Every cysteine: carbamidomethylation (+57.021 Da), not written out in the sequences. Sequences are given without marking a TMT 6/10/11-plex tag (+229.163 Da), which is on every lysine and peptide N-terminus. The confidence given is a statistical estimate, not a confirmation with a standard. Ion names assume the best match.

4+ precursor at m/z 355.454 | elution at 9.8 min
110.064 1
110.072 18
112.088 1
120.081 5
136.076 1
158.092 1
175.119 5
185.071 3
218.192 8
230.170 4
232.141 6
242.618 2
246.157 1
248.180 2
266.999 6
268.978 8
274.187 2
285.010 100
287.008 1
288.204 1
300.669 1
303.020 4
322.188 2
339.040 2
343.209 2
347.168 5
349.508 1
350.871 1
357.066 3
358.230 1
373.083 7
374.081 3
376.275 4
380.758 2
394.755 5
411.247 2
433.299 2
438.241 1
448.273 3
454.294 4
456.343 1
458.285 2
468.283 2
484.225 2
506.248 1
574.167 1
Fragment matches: immonium H = 110.072 | immonium R-NH3 = 112.088 | immonium F = 120.081 | y1-NH3+ = 158.092 | y1+ = 175.119 | cleaved tag = 230.170 | y2+ = 232.141 | y4++ = 242.618 | y3+ = 347.168 | b3++ = 394.755 | y4+ = 484.225
Candidates:
1) KSNFHDGR (confident)
Calculated monoisotopic mass: 1417.7832 Da | Intensity explained: 22% | Cleavages seen: 5 of 7 | Protein's organism: Rattus norvegicus

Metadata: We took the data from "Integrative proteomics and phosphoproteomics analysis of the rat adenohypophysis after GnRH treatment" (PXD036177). Species: Rattus norvegicus. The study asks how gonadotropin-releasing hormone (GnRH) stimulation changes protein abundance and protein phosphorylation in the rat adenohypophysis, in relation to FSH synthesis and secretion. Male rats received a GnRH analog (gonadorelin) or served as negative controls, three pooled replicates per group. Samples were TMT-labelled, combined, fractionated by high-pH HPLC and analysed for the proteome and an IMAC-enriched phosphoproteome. Experimental condition: material: adenohypophysis; multiplexed conditions: negative control and GnRH (gonadorelin) treated. Cleaved with trypsin. Data were collected with HCD fragmentation on Q Exactive HF.